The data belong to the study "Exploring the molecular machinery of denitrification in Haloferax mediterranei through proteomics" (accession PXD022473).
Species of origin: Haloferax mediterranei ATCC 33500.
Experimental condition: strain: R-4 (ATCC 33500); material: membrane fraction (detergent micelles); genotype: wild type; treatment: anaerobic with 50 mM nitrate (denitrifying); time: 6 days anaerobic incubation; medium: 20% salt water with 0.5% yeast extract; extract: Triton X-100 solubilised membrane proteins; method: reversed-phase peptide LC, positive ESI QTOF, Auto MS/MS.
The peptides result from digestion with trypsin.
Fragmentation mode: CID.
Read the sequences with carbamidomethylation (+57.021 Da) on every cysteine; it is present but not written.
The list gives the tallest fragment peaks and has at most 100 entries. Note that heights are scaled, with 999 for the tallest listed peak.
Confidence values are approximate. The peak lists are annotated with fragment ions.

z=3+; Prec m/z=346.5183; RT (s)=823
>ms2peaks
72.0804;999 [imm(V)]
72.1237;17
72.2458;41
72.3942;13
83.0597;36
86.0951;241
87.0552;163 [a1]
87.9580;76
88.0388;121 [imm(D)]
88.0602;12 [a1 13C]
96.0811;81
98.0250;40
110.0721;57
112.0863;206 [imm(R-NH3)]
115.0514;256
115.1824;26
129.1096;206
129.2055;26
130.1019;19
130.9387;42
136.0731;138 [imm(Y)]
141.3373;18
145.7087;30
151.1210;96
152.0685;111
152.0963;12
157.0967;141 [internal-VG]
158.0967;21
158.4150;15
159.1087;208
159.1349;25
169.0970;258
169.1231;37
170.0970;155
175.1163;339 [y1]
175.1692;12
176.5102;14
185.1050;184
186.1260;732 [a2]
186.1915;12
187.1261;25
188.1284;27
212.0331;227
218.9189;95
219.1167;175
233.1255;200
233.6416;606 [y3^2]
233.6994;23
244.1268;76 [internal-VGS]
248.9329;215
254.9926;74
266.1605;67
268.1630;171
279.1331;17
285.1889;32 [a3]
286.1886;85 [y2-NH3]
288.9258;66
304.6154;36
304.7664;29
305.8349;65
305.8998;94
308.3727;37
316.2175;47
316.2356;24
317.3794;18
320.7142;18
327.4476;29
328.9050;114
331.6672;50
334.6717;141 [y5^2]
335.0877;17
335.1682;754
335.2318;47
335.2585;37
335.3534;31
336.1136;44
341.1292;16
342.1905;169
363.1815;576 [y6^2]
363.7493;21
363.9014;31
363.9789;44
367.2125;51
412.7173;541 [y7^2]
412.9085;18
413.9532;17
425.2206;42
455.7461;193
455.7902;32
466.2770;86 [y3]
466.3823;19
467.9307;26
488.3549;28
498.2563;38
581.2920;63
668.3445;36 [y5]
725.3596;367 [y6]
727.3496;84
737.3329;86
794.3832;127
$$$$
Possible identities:
- NVVGSDYKR - 0.98
Calculated mass: 1036.5302 Da
Backbone bonds with an ion: 5 of 8
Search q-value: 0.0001